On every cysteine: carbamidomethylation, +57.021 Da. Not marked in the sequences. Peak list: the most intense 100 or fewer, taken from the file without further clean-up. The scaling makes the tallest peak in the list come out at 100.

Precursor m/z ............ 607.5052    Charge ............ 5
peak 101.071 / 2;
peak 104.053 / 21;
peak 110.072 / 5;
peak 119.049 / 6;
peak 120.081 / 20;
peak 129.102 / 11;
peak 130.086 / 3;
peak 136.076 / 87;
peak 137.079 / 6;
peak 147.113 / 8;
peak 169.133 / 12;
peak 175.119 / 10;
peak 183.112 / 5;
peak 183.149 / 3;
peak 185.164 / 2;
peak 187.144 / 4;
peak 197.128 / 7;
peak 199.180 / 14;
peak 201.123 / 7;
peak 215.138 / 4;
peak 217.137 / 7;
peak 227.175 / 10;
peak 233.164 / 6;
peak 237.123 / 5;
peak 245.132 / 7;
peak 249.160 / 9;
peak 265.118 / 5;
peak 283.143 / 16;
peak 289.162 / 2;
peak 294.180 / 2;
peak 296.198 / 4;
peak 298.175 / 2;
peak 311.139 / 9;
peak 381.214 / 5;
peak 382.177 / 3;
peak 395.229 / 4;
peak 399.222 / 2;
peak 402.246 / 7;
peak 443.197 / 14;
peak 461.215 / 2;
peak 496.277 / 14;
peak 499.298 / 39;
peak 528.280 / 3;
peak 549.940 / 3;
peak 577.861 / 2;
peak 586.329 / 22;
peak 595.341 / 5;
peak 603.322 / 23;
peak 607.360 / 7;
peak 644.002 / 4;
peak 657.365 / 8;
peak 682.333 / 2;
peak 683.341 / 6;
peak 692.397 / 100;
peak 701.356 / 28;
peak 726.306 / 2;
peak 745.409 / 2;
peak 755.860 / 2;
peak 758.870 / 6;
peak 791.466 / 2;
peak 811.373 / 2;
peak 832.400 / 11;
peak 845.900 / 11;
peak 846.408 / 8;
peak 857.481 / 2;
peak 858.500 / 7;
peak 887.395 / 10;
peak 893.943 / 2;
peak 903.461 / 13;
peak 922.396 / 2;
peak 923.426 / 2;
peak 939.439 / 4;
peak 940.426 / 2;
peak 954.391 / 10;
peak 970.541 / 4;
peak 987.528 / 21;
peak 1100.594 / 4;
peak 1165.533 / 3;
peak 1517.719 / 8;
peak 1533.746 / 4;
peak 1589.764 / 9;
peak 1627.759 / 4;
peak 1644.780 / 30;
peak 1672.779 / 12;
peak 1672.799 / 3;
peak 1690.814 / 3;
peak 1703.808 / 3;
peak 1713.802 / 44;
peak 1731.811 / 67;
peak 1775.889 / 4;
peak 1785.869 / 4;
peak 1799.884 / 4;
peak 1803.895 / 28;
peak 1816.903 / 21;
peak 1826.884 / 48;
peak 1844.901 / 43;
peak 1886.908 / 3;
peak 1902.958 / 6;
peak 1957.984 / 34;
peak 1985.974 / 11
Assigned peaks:
1731.811: b16+
1826.884: b17-H2O+
1713.802: b16-H2O+
1844.901: b17+
499.298: y4+
1957.984: b18+
1644.780: b15+
701.356: y6+
586.329: y5+
1816.903: a17+
104.053: imm(M)
443.197: b4+
832.400: y7+
175.119: y1+
402.246: y3+
758.870: b14++
683.341: y6-H2O+
110.072: imm(H)
1627.759: b15-NH3+
1165.533: b11+
1703.808: a16+
101.071: imm(Q)
298.175: internal SPL
289.162: y2+
Candidates:
1. NGRDPGEARPDITHQSLLMLMDSPLNR | 99%
Formula: C126H209N41O42S2 | Monoisotopic mass: 3032.4920 Da | Error: -0.8 ppm | Explained intensity: 41% | Cleavages seen: 14 of 26 | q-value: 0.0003 | Protein: Ribosomal RNA small subunit methyltransferase NEP1 (EMG1, Q92979) | Protein's organism: Homo sapiens | Observed mass: 3032.490 Da

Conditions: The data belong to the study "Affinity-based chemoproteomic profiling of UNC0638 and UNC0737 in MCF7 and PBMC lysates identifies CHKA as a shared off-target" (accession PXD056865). Species: Homo sapiens. Conditions of this sample: strain: MCF7; material: whole cell lysate; extract: affinity pull-down on immobilised UNC0965 (biotinylated UNC0638). The protease used was trypsin. Mass spectrometer: Q Exactive. Peaks come from MaxQuant's processed lists, in which most multiply charged fragments are given as 1+.